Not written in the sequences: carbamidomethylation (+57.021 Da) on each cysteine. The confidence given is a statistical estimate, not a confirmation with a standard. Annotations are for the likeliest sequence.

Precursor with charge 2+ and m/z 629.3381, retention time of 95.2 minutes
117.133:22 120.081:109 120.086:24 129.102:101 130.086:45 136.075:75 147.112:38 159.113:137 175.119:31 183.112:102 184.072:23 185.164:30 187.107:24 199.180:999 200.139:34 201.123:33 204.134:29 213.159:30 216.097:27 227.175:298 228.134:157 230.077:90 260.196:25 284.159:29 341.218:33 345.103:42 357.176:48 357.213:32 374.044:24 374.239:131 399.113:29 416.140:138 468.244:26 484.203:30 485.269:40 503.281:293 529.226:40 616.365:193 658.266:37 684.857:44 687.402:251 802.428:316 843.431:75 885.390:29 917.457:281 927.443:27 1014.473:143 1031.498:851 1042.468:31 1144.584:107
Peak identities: y1-H2O 129.102; y1-NH3 130.086; y1 147.112; a2 199.180; internal LN-CO 200.139; b2 227.175; internal LN 228.134; internal ND 230.077; y2 260.196; b3 341.218; internal NDD 345.103; internal IEN 357.176; y3-NH3 357.213; y3 374.239; internal NDDA 416.140; y4-H2O 485.269; y4 503.281; y5 616.365; y6 687.402; y7 802.428; y8 917.457; y9-NH3 1014.473; y9 1031.498; y10 1144.584
Peptide call: LLNDDAIENLK
Estimated probability: 99%
Could also be: none
Modified residues: none
Precursor error: +0.3 ppm
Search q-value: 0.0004
Residues whose order the peaks leave open: none

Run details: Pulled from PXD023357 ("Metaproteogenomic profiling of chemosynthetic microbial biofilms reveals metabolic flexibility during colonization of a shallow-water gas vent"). Sample details: organism: microbial mat metagenome (Epsilon- and Gammaproteobacteria); material: filamentous microbial biofilm; setting: shallow-water marine gas vent, about 3 m depth; extract: total protein, Laemmli buffer and urea, in-gel trypsin digest; method: label-free nanoLC-MS/MS, C18, Q Exactive HF, data-dependent acquisition. Protein digestion was performed with trypsin.